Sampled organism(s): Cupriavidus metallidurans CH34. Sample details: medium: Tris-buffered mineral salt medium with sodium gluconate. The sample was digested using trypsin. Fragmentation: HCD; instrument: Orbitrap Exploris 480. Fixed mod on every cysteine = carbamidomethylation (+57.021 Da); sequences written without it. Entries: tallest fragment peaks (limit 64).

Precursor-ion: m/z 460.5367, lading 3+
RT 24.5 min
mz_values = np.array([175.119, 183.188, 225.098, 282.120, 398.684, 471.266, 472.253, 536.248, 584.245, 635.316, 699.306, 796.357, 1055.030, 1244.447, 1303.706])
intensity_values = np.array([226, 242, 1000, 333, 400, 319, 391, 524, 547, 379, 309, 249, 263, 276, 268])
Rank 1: SHGSTNPYN[+0.9840]M[+15.9949]VR (0.95)
PTMs: deamidation on N9 and oxidation on M10
Calculated mass: 1378.5936 Da
Explained intensity: 76%
Bond coverage: 6 of 11
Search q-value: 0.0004
Protein's organism: Cupriavidus metallidurans
Residues the ladder does not order: S1-H2, S4-N6, N9-V11
Annotation: 225.098 (b2), 584.245 (b6), 536.248 (y4), 398.684 (y6++), 472.253 (y4-CH4SO), 635.316 (y5-CH4SO), 282.120 (b3), 699.306 (y5), 796.357 (y6), 175.119 (y1)